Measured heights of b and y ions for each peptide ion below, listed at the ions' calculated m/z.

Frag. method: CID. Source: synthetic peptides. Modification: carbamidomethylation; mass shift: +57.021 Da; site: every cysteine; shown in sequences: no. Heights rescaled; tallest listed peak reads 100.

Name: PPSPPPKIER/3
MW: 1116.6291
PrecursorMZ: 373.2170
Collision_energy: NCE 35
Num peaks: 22
175.119 9 y1
195.113 4 b2
209.126 5 y3++
273.174 2 y4++
282.145 4 b3
304.162 11 y2
321.700 6 y5++
351.203 7 b7++
379.198 15 b4
407.745 4 b8++
417.246 38 y3
418.753 89 y7++
462.269 20 y8++
472.266 4 b9++
476.250 9 b5
510.795 100 y9++
545.341 13 y4
573.303 2 b6
642.393 13 y5
701.398 3 b7
739.446 6 y6
836.499 6 y7

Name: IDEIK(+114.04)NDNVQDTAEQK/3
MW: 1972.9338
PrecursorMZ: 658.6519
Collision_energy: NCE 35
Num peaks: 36
229.118 21 b2
275.171 9 y2
288.653 1 y5++
346.167 1 y6++
357.195 1 b5++
358.161 37 b3
404.214 11 y3
410.196 18 y7++
459.730 15 y8++
471.245 29 b4
475.251 14 y4
516.751 5 y9++
528.751 7 b8++
574.265 11 y10++
576.299 34 y5
578.286 31 b9++
631.286 33 y11++
642.315 27 b10++
691.326 68 y6
699.828 15 b11++
713.383 25 b5
750.352 6 b12++
752.355 81 y12++
785.871 7 b13++
808.897 46 y13++
819.384 85 y7
827.426 7 b6
850.392 11 b14++
873.419 100 y14++
914.421 16 b15++
918.453 6 y8
930.932 28 y15++
942.453 9 b7
1032.496 2 y9
1056.496 9 b8
1155.564 11 b9

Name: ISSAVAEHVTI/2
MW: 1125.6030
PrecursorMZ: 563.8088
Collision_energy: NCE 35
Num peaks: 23
201.123 8 b2
233.150 19 y2
332.218 2 y3
359.193 4 b4
384.716 2 y7++
398.203 5 b8++
447.738 16 b9++
458.261 16 b5
463.751 5 y9++
469.277 12 y4
498.261 100 b10++
507.267 3 y10++
529.298 6 b6
598.320 14 y5
658.341 5 b7
669.357 54 y6
768.425 27 y7
795.400 14 b8
839.462 8 y8
894.468 55 b9
926.494 35 y9
995.516 34 b10
1013.526 9 y10

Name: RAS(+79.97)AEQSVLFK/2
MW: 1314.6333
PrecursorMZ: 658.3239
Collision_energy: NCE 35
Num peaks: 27
228.146 26 b2
294.181 53 y2
297.186 56 y5++
298.115 3 b5++
362.145 1 b6++
395.144 5 b3
405.661 18 b7++
407.265 68 y3
455.195 7 b8++
466.181 3 b4
506.334 12 y4
511.737 10 b9++
544.755 2 y9++
580.273 3 y10++
585.271 3 b10++
593.366 28 y5
595.224 32 b5
721.424 40 y6
723.282 19 b6
810.314 9 b7
850.467 32 y7
909.383 25 b8
921.504 69 y8
1022.467 100 b9
1088.502 40 y9
1159.539 5 y10
1169.535 35 b10

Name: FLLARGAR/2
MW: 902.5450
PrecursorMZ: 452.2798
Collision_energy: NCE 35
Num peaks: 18
175.119 69 y1
230.143 6 y4++
246.156 3 y2
261.160 100 b2
265.662 9 y5++
301.195 3 b5++
303.178 59 y3
322.204 44 y6++
329.705 9 b6++
374.244 34 b3
378.746 50 y7++
459.279 6 y4
530.316 25 y5
601.382 47 b5
643.400 44 y6
658.404 9 b6
729.441 84 b7
756.484 6 y7

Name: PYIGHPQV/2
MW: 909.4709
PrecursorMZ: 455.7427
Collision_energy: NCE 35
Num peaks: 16
246.145 6 y2
261.123 49 b2
284.648 2 b5++
325.685 6 y6++
333.174 4 b6++
343.198 100 y3
374.207 18 b3
397.203 62 b7++
431.229 8 b4
480.257 3 y4
537.278 31 y5
568.288 87 b5
650.362 100 y6
665.341 14 b6
793.399 10 b7
813.425 21 y7

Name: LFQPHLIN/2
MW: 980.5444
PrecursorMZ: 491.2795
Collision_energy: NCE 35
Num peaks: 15
246.145 5 y2
261.160 47 b2
359.229 3 y3
361.203 13 y6++
368.711 5 b6++
389.218 34 b3
425.253 15 b7++
434.737 13 y7++
496.288 6 y4
593.341 100 y5
623.330 4 b5
721.399 94 y6
736.414 9 b6
849.498 41 b7
868.468 6 y7